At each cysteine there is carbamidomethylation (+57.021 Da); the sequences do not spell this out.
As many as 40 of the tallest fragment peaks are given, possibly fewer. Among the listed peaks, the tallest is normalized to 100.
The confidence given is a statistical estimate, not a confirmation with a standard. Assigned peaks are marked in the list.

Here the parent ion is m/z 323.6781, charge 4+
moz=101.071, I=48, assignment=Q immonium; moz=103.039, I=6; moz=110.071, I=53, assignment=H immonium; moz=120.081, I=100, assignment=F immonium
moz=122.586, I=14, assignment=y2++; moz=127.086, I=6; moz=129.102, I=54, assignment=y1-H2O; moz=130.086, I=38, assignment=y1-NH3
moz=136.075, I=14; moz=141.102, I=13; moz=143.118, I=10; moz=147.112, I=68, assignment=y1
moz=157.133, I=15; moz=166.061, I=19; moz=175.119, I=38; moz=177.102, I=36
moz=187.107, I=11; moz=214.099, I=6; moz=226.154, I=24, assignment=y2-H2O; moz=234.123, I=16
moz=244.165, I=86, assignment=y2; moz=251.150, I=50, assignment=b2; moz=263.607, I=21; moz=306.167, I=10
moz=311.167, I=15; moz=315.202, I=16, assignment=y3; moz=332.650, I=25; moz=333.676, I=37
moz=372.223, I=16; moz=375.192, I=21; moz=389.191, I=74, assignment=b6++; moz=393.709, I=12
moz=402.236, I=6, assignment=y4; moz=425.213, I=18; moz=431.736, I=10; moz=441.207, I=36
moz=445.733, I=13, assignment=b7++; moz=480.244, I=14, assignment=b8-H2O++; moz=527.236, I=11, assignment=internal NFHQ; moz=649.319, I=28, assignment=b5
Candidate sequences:
#1 LHNFHQLSAPK (prob. 0.99)
Mods: none
Monoisotopic mass: 1290.6833 Da
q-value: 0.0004
Observed mass: 1290.683 Da

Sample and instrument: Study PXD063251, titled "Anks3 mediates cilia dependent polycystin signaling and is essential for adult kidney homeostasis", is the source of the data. The material is from Mus musculus. Conditions of this sample: strain: Pkd1 flox/flox; Pax8rtTA; TetOCre; material: primary kidney cell culture; extract: anti-Anks3 immunoprecipitate, 75 kDa gel band. Protein cleavage by trypsin. These spectra were measured on Q Exactive Plus.